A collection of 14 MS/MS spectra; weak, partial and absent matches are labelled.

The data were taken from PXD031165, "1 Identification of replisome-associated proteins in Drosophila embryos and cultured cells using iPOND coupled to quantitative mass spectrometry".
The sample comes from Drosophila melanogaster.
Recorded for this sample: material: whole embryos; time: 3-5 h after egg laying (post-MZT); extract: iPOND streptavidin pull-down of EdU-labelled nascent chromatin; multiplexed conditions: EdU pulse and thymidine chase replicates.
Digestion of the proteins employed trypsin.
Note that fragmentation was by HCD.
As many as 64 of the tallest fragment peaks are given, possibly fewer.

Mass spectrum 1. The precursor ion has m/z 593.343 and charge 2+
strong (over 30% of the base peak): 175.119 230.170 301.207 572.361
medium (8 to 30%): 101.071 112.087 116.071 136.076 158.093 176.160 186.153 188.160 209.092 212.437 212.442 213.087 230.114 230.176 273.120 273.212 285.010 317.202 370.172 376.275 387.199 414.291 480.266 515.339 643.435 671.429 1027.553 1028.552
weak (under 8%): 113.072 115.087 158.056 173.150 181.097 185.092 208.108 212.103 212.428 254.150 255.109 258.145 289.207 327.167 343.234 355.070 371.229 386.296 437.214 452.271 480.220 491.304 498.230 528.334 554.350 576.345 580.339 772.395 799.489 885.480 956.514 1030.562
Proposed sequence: [TMT6plex]-AITSAPGSPR
Match probability: 0.40
Fragment ions: 230.170 [cleaved tag], 175.119 [y1], 301.207 [b1], 273.212 [a1], 515.339 [b3], 414.291 [b2], 158.093 [y1-NH3], 112.087 [Imm-R-NH3], 772.395 [y8], 386.296 [a2], 885.480 [y9]

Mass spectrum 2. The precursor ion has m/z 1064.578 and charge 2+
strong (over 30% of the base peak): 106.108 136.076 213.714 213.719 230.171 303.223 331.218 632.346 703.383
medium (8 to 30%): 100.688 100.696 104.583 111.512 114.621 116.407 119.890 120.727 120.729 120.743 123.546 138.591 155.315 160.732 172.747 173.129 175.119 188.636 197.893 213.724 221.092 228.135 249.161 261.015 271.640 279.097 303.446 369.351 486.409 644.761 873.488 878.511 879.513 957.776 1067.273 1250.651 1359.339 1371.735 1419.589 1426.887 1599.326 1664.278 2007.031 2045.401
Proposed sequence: [TMT6plex]-TVSDALGYVDYIVQSLR
Match probability: 0.90
Fragment ions: 136.076 [Imm-Y], 230.171 [cleaved tag], 632.346 [b4], 331.218 [b1], 303.223 [a1], 703.383 [b5], 175.119 [y1], 1250.651 [b10], 873.488 [b7], 878.511 [y7]

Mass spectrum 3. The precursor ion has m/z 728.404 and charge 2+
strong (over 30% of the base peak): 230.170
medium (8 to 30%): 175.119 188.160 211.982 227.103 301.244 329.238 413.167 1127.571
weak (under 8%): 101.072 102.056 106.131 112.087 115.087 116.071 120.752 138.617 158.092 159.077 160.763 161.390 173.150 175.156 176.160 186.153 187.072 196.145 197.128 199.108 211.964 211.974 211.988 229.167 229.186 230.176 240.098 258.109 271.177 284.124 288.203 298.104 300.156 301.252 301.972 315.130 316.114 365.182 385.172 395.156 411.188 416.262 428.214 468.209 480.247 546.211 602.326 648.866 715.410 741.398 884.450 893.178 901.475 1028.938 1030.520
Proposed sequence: [TMT6plex]-VPEGELGEQLR
Match probability: 0.99
Fragment ions: 230.170 [cleaved tag], 301.244 [a1], 175.119 [y1], 329.238 [b1], 1127.571 [y10], 413.167 [internal PEGE], 158.092 [y1-NH3], 284.124 [internal PEG], 416.262 [y3], 300.156 [internal GEL], 901.475 [y8], 715.410 [y6], 741.398 [b5], 271.177 [y2-NH3], 315.130 [internal GEQ], 101.072 [Imm-Q], 428.214 [internal LGEQ], 112.087 [Imm-R-NH3], 298.104 [internal EGE-H2O], 316.114 [internal EGE], 288.203 [y2], 102.056 [Imm-E], 602.326 [y5], 1030.520 [y9], 884.450 [y8-NH3]

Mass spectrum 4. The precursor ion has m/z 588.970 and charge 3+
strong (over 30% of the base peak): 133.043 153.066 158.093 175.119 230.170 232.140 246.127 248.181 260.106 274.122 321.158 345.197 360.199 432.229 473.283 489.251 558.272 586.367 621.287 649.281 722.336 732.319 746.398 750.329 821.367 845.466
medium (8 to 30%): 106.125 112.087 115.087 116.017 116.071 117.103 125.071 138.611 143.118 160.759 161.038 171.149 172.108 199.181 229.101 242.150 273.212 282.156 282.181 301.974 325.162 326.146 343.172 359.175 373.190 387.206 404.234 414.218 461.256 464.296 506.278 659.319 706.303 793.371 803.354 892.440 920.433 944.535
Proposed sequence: [TMT6plex]-DSGC[Carbamidomethyl]TAVVC[Carbamidomethyl]LLQGR
Match probability: 0.99
Fragment ions: 489.251 [b3], 746.398 [y6], 649.281 [b4], 246.127 [internal C[Carbamidomethyl]L-CO], 821.367 [b6], 750.329 [b5], 732.319 [b5-H2O], 621.287 [a4], 175.119 [y1], 274.122 [internal C[Carbamidomethyl]L], 473.283 [y4], 360.199 [y3], 133.043 [Imm-C(cam)], 260.106 [internal VC[Carbamidomethyl]], 345.197 [b1], 845.466 [y7], 722.336 [a5], 432.229 [b2], 232.140 [y2], 586.367 [y5], 158.093 [y1-NH3], 230.170 [cleaved tag], 793.371 [a6], 373.190 [internal VC[Carbamidomethyl]L], 387.206 [internal C[Carbamidomethyl]LL], 242.150 [internal LQ], 343.172 [y3-NH3], 920.433 [b7], 944.535 [y8], 404.234 [a2], 414.218 [b2-H2O], 359.175 [internal VVC[Carbamidomethyl]], 112.087 [Imm-R-NH3], 892.440 [a7], 803.354 [b6-H2O], 461.256 [a3]

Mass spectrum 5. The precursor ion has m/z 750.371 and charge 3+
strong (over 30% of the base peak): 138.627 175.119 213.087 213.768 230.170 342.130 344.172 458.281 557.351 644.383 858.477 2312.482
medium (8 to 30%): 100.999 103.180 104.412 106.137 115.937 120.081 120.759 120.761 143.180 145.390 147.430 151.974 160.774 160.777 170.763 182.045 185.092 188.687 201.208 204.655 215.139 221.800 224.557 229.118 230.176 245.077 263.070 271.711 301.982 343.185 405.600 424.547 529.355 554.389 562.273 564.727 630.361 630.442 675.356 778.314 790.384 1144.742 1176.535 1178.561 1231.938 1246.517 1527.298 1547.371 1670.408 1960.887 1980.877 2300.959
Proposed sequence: [TMT6plex]-LDVSVDM[Oxidation]PDELDLSNWR
Match probability: 0.99
Fragment ions: 230.170 [cleaved tag], 458.281 [b2], 644.383 [b4], 557.351 [b3], 175.119 [y1], 858.477 [b6], 342.130 [internal PDE], 344.172 [y2-NH3], 675.356 [y5], 790.384 [y6], 529.355 [a3], 562.273 [y4], 343.185 [y2-H2O]

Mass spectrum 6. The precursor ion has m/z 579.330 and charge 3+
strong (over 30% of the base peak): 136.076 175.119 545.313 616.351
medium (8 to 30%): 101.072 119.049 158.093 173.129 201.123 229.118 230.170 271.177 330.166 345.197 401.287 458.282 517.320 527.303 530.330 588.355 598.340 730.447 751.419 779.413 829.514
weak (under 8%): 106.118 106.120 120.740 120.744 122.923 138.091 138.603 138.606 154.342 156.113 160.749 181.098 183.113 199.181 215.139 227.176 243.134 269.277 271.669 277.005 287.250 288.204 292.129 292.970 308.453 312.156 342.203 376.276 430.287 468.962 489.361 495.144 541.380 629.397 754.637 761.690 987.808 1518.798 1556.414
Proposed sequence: [TMT6plex]-DLSAYQVTVELLR
Match probability: 0.99
Fragment ions: 136.076 [Imm-Y], 616.351 [b4], 545.313 [b3], 175.119 [y1], 345.197 [b1], 730.447 [y6], 173.129 [internal LS-CO], 201.123 [internal LS], 458.282 [b2], 588.355 [a4], 527.303 [b3-H2O], 530.330 [y4], 230.170 [cleaved tag], 829.514 [y7], 751.419 [a5], 271.177 [y2-NH3], 101.072 [Imm-Q], 598.340 [b4-H2O], 229.118 [internal VE], 330.166 [internal TVE], 779.413 [b5], 517.320 [a3], 401.287 [y3], 158.093 [y1-NH3], 430.287 [a2], 183.113 [internal LS-H2O], 342.203 [internal VEL], 243.134 [internal EL], 629.397 [y5], 312.156 [internal TVE-H2O], 215.139 [internal EL-CO], 288.204 [y2], 199.181 [internal LL-CO], 292.129 [internal YQ], 227.176 [internal LL]

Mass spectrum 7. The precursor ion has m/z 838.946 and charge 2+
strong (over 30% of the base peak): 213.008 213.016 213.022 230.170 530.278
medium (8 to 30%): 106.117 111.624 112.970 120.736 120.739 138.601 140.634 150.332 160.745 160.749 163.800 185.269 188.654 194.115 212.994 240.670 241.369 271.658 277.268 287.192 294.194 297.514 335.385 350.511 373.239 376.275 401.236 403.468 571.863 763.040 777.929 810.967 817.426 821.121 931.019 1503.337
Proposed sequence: [TMT6plex]-GNEVSENNLDK[TMT6plex]
Match probability: 0.90
Fragment ions: 230.170 [cleaved tag], 530.278 [b3], 373.239 [a2], 376.275 [y1], 401.236 [b2], 287.192 [b1]

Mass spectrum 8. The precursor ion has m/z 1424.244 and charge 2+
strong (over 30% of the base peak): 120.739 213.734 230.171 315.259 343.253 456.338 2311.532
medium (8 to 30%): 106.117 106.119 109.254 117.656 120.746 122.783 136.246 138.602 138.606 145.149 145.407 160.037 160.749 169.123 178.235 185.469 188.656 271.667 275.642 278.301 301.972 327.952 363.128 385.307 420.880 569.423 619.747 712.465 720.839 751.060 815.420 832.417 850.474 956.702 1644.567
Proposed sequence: [TMT6plex]-ILLVPTDQEIESVFSDETAENLR
Match probability: 0.60
Fragment ions: 230.171 [cleaved tag], 343.253 [b1], 456.338 [b2], 315.259 [a1], 569.423 [b3], 832.417 [y7]

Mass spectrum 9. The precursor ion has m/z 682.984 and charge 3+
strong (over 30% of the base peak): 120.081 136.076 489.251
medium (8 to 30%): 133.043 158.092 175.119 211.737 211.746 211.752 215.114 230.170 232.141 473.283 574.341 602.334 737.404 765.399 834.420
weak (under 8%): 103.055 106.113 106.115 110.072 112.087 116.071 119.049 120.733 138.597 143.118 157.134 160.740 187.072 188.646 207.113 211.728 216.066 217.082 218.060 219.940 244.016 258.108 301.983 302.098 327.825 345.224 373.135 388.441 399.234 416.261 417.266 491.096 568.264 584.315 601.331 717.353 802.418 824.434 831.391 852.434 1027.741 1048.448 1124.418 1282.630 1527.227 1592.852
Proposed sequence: [TMT6plex]-SGDIYSFGC[Carbamidomethyl]NDEGALGR
Match probability: 0.99
Fragment ions: 489.251 [b3], 136.076 [Imm-Y], 120.081 [Imm-F], 602.334 [b4], 230.170 [cleaved tag], 175.119 [y1], 473.283 [y5], 834.420 [b6-H2O], 232.141 [y2], 158.092 [y1-NH3], 765.399 [b5], 737.404 [a5], 215.114 [y2-NH3], 133.043 [Imm-C(cam)], 574.341 [a4], 345.224 [y3], 824.434 [a6], 1048.448 [y10], 717.353 [y7], 831.391 [y8], 302.098 [internal DEG], 258.108 [internal EGA], 373.135 [internal DEGA], 852.434 [b6], 416.261 [y4], 112.087 [Imm-R-NH3], 187.072 [internal EG], 218.060 [internal GC[Carbamidomethyl]], 399.234 [y4-NH3]

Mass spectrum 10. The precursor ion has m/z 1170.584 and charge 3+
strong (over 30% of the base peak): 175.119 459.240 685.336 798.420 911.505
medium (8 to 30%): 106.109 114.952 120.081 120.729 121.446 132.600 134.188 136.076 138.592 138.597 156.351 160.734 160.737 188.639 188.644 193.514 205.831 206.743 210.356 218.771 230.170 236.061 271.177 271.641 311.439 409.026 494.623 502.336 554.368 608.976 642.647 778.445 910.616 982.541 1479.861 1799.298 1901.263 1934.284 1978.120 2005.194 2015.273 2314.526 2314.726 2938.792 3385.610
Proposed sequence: [TMT6plex]-NDPEILAMTNLVNSYQNNDINEFETILR
Match probability: 0.90
Fragment ions: 685.336 [b4], 798.420 [b5], 459.240 [b2], 911.505 [b6], 175.119 [y1], 982.541 [b7], 230.170 [cleaved tag], 136.076 [Imm-Y], 271.177 [y2-NH3], 120.081 [Imm-F], 778.445 [y6], 502.336 [y4]

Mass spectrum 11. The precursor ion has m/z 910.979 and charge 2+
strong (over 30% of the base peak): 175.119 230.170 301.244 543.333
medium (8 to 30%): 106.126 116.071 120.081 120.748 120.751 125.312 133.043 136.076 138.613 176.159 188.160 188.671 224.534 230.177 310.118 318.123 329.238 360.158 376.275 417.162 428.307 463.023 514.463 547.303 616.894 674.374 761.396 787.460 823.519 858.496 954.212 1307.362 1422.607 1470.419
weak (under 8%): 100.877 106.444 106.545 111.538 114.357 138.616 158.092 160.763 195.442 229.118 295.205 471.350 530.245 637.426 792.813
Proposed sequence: [TMT6plex]-VVDMLASDVDIVC[Carbamidomethyl]R
Match probability: 0.99
Fragment ions: 230.170 [cleaved tag], 543.333 [b3], 175.119 [y1], 301.244 [a1], 329.238 [b1], 547.303 [y4], 318.123 [y2-NH3], 674.374 [b4], 761.396 [y6], 858.496 [b6], 417.162 [internal SDVD], 787.460 [b5], 133.043 [Imm-C(cam)], 360.158 [internal DML], 428.307 [b2], 158.092 [y1-NH3]

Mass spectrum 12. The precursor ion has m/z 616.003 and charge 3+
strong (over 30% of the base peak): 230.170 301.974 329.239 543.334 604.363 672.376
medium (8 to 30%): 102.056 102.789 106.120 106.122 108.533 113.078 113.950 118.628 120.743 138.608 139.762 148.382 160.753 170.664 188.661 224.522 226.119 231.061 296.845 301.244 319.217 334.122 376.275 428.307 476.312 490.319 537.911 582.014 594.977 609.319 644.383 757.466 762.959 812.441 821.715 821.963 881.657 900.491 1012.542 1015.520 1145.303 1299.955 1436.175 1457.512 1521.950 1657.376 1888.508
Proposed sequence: [TMT6plex]-VVDEIDDQVNNK[TMT6plex]
Match probability: 0.99
Fragment ions: 230.170 [cleaved tag], 543.334 [b3], 672.376 [b4], 604.363 [y3], 329.239 [b1], 644.383 [a4], 301.244 [a1], 376.275 [y1], 428.307 [b2], 490.319 [y2], 1015.520 [b7], 900.491 [b6], 102.056 [Imm-E]

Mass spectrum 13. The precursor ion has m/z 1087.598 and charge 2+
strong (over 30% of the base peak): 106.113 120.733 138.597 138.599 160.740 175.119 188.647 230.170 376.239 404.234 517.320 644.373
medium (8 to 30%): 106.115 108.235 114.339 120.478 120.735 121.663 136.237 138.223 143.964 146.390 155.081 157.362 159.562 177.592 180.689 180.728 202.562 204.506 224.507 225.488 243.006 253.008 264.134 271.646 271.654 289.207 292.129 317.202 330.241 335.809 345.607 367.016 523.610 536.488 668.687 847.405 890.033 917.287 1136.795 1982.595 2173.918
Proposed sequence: [TMT6plex]-SSIVSANTAIIEDIAVGER
Match probability: 0.90
Fragment ions: 404.234 [b2], 230.170 [cleaved tag], 644.373 [y6], 175.119 [y1], 376.239 [a2], 517.320 [b3], 289.207 [a1], 317.202 [b1]

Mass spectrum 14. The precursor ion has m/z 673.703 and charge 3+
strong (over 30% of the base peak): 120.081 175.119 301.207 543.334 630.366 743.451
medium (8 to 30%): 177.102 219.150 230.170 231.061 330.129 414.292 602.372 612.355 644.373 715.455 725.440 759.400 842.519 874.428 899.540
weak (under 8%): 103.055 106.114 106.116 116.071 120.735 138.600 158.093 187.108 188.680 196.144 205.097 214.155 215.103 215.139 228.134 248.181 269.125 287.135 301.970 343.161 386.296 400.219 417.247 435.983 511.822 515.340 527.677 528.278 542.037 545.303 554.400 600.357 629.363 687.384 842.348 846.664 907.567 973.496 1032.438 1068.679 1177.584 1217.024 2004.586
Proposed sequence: [TMT6plex]-ALESLVGFVDDVQLER
Match probability: 0.99
Fragment ions: 630.366 [b4], 120.081 [Imm-F], 543.334 [b3], 175.119 [y1], 743.451 [b5], 301.207 [b1], 612.355 [b4-H2O], 230.170 [cleaved tag], 644.373 [y5], 715.455 [a5], 874.428 [y7], 330.129 [internal VDD], 759.400 [y6], 177.102 [internal GF-CO], 602.372 [a4], 899.540 [b7], 231.061 [internal DD], 414.292 [b2], 725.440 [b5-H2O], 842.519 [b6], 545.303 [y4], 205.097 [internal GF], 228.134 [internal VQ], 417.247 [y3], 187.108 [internal VD-CO], 400.219 [y3-NH3], 973.496 [y8], 515.340 [a3], 158.093 [y1-NH3], 528.278 [y4-NH3], 386.296 [a2], 343.161 [internal DVQ], 1177.584 [y10], 215.103 [internal VD], 287.135 [y2-NH3]